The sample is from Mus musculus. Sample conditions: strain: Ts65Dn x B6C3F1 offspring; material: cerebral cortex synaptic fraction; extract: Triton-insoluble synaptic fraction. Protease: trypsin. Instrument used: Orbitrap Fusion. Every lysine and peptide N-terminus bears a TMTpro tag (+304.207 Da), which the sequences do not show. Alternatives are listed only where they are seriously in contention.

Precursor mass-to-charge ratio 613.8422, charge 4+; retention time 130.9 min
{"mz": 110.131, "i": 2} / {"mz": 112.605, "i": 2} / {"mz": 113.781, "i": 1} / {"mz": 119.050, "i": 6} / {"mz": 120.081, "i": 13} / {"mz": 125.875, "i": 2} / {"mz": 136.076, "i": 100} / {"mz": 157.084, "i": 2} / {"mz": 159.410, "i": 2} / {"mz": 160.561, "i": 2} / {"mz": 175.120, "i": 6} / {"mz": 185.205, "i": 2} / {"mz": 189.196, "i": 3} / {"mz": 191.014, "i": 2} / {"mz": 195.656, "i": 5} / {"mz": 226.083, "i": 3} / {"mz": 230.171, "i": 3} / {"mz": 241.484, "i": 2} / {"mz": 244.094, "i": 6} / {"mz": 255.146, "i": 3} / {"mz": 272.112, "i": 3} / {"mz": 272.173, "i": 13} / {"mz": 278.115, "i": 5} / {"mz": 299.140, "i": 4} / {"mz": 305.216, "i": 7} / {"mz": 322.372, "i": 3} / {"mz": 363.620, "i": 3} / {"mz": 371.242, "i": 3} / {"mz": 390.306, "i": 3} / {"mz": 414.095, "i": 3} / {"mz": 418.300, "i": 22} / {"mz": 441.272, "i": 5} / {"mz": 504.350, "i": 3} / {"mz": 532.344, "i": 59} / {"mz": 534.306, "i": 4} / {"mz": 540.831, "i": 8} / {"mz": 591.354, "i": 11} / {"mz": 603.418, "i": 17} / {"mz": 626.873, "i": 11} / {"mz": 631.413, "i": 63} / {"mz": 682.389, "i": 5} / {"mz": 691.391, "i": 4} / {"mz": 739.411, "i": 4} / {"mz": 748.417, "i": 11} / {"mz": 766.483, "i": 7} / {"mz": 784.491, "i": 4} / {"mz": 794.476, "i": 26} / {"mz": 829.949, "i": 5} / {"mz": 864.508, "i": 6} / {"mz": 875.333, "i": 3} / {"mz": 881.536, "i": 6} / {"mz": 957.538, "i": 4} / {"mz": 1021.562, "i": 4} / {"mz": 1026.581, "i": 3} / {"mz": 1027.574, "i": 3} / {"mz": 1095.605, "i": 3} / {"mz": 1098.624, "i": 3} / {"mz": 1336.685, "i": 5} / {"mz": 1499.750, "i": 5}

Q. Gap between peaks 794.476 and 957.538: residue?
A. Between the peaks lies a gap of 163.062, matching tyrosine (Y), for which the residue mass is 163.063.

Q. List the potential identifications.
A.
* INVYYNEATGGKYVPR (99%)

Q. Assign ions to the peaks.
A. {"136.076": "imm Y", "175.120": "y1", "226.083": "NE-H2O internal", "244.094": "NE internal", "255.146": "y2-NH3", "272.173": "y2", "278.115": "YN internal", "305.216": "whole tag", "371.242": "y3", "390.306": "a1", "418.300": "b1", "504.350": "a2", "532.344": "b2", "534.306": "y4", "540.831": "y7++", "591.354": "y8++", "603.418": "a3", "626.873": "y9++", "631.413": "b3", "682.389": "y10-H2O++", "691.391": "y10++", "739.411": "y11-H2O++", "748.417": "y11++", "766.483": "a4", "794.476": "b4", "829.949": "y12++", "957.538": "b5"}

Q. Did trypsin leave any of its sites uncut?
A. The number of missed sites is 1: after K12.

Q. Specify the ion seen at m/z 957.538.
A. The peak at m/z 957.538 belongs to b5, i.e. the first 5 residues (INVYY), charge 1+.